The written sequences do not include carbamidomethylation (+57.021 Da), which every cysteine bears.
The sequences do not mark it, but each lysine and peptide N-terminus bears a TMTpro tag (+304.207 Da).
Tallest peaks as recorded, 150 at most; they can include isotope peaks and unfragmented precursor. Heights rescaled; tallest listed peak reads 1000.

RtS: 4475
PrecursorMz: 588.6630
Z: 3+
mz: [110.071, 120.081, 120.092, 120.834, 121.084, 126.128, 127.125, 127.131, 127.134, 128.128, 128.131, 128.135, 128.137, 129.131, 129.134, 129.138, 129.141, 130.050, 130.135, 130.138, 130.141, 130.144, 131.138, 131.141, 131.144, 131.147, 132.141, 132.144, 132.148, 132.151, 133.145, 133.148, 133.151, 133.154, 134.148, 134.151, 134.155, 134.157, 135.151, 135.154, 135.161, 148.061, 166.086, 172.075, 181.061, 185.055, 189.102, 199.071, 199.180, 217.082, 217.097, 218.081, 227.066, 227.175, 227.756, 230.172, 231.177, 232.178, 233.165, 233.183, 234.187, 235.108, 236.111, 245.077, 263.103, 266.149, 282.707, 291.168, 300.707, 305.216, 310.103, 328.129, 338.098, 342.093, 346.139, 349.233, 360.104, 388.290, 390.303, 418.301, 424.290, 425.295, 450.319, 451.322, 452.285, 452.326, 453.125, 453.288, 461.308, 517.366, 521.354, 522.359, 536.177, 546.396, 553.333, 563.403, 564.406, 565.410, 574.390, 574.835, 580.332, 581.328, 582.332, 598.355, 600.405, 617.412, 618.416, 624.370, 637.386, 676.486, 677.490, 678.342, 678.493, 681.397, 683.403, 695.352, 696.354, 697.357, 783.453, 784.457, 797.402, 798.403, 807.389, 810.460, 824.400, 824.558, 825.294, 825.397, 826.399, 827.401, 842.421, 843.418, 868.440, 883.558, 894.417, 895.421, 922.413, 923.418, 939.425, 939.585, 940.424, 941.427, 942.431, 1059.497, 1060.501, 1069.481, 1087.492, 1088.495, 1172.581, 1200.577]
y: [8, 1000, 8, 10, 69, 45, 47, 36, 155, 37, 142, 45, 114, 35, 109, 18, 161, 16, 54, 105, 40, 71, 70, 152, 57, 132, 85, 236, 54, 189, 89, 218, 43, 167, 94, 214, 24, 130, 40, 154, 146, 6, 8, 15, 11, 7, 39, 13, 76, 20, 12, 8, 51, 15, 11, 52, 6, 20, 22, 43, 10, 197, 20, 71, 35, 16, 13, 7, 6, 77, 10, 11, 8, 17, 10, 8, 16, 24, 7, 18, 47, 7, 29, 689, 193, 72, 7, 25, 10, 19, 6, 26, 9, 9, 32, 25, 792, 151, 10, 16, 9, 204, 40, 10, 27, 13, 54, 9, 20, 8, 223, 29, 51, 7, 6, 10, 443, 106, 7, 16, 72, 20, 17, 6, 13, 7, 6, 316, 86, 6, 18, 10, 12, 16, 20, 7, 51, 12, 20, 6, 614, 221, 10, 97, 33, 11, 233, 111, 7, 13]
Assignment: FEDEN[+0.9840]FILK (confidence 99%)
Mass error: +1.9 ppm
Intensity explained: 92%
Cleavages seen: 8 of 8
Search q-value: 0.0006
Protein: Peptidyl-prolyl cis-trans isomerase A (PPIA, P62937)
Position in protein: 83-91
Species: Homo sapiens
Precursor neutral mass: 1762.967 Da
Order not shown by the fragments: none
Peak assignments:
120.081	imm(F)
121.084	imm(F) iso1
126.128	reporter ion
127.125	reporter ion
127.131	reporter ion
127.134	reporter ion
128.128	reporter ion
128.131	reporter ion
128.135	reporter ion
128.137	reporter ion
129.131	reporter ion
129.134	reporter ion
129.138	reporter ion
129.141	reporter ion
130.135	reporter ion
130.138	reporter ion
130.141	reporter ion
130.144	reporter ion
131.138	reporter ion
131.141	reporter ion
131.144	reporter ion
131.147	reporter ion
132.141	reporter ion
132.144	reporter ion
132.148	reporter ion
132.151	reporter ion
133.145	reporter ion
133.148	reporter ion
133.151	reporter ion
133.154	reporter ion
134.148	reporter ion
134.151	reporter ion
134.155	reporter ion
134.157	reporter ion
135.151	reporter ion
135.154	reporter ion
135.161	reporter ion
199.180	int IL-CO
217.082	int ED-CO
227.066	int ED-H2O
227.175	int IL
235.108	int N[+0.9840]F-CO
236.111	int N[+0.9840]F-CO iso1
245.077	int ED
263.103	int N[+0.9840]F
282.707	y2++
305.216	whole tag
342.093	int DEN[+0.9840]-H2O
360.104	int DEN[+0.9840]
424.290	a1
425.295	a1 iso1
451.322	y1
452.285	b1
452.326	y1 iso1
453.288	b1 iso1
546.396	y2-H2O
553.333	a2
564.406	y2
565.410	y2 iso1
581.328	b2
582.332	b2 iso1
677.490	y3
678.342	b3-H2O
678.493	y3 iso1
696.354	b3
697.357	b3 iso1
797.402	a4
798.403	a4 iso1
807.389	b4-H2O
824.558	y4
825.397	b4
826.399	b4 iso1
827.401	b4 iso2
922.413	b5-H2O
923.418	b5-H2O iso1
939.585	y5
940.424	b5
941.427	b5 iso1
942.431	b5 iso2
1059.497	a6
1060.501	a6 iso1
1069.481	b6-H2O
1087.492	b6
1088.495	b6 iso1
1172.581	a7
1200.577	b7

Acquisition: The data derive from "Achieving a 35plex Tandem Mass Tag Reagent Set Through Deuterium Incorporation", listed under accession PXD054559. Derived from Homo sapiens. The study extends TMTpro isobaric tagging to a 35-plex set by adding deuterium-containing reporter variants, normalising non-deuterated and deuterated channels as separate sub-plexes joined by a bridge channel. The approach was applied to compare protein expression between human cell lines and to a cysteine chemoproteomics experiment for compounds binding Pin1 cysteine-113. Conditions of this sample: material: cells. Cleavage enzyme: trypsin. Fragmented using HCD.